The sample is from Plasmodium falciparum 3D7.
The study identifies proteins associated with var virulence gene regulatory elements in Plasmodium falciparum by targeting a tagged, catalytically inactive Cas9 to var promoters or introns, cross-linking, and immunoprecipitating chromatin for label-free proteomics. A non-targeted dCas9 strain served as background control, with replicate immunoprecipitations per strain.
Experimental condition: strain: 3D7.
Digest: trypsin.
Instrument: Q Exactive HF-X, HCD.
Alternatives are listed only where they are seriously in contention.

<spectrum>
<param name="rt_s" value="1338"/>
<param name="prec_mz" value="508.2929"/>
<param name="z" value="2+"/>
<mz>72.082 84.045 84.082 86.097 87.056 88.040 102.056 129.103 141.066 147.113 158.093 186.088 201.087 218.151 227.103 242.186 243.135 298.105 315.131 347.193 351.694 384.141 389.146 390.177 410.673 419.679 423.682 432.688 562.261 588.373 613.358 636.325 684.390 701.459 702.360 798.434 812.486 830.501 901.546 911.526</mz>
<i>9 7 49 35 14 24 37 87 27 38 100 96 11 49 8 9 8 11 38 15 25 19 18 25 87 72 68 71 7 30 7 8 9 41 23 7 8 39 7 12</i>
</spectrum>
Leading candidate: NAELIKEAK
Chance of being right: 0.99
Modifications: none
Theoretical neutral mass: 1014.5710 Da
Intensity explained: 59%
Bonds covered: 7 of 8
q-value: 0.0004
Taxon: Plasmodium falciparum
Peak annotations: 147.113: y1, 218.151: y2, 347.193: y3, 588.373: y5, 701.459: y6, 830.501: y7, 901.546: y8, 186.088: b2, 315.131: b3, 798.434: b7, 129.103: y1-18, 812.486: y7-18, 298.105: b3-17, 87.056: a1, 158.093: a2, 201.087: int(AE), 242.186: int(IK), 243.135: int(EL), 84.045: Imm-E-18, 84.082: Imm-K-17, 86.097: Imm-L/I, 102.056: Imm-E